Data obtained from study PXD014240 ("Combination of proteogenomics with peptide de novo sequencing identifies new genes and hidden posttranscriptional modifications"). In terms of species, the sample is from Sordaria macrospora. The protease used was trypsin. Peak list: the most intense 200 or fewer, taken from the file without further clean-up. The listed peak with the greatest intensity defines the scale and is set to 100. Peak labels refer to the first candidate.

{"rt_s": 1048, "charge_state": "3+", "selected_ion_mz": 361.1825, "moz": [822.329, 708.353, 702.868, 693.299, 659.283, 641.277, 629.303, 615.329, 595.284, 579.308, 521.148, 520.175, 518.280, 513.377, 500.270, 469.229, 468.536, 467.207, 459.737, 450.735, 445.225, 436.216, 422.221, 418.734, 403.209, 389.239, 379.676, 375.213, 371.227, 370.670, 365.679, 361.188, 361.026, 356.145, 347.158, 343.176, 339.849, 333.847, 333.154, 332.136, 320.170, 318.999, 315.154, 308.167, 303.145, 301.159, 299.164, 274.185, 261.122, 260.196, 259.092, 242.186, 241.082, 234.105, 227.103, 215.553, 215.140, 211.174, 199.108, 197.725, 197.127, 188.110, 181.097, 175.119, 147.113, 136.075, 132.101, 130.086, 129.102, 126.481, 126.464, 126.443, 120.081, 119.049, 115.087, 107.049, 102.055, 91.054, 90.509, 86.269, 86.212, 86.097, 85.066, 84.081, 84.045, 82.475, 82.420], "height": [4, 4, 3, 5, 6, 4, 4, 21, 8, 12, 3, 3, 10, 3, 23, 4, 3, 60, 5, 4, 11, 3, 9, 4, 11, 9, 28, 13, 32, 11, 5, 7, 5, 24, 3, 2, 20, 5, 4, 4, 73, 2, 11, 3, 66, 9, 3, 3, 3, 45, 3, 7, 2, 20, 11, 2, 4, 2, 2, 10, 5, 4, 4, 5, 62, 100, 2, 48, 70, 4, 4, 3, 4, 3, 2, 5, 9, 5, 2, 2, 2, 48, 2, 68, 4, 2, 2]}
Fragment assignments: 147.113 -> y1 +K; 260.196 -> y2 +L; 389.239 -> y3 +E; 518.280 -> y4 +E; 615.329 -> y5 +P; 308.167 -> y5^2; 459.737 -> y7^2 +RM[Oxidation]; 320.170 -> b2 +YR; 467.207 -> b3 +M[Oxidation]; 234.105 -> b3^2; 693.299 -> b5 +PE; 347.158 -> b5^2; 822.329 -> b6 +E; 129.102 -> y1-H2O; 130.086 -> y1-NH3; 242.186 -> y2-H2O; 371.227 -> y3-H2O; 500.270 -> y4-H2O; 299.164 -> y5-H2O^2; 450.735 -> y7-H2O^2; 303.145 -> b2-NH3; 403.209 -> b3-CH4SO; 629.303 -> b5-CH4SO; 339.849 -> prec-CH4SO^3; 199.108 -> internal PE-CO; 227.103 -> internal PE; 241.082 -> internal EE-H2O; 259.092 -> internal EE; 356.145 -> internal PEE; 469.229 -> internal PEEL; 84.045 -> immonium E-H2O; 84.081 -> immonium K-NH3; 86.097 -> immonium L/I; 102.055 -> immonium E; 136.075 -> immonium Y
Best hit: YRM[Oxidation]PEELK
Match probability: 99%
Modifications: oxidation on M3; Theoretical neutral mass: 1080.5274 Da; Explained intensity: 77%; Bonds covered: 7 of 7; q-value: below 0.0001; Organism: Sordaria macrospora; Observed mass: 1080.526 Da; Order not shown by the fragments: none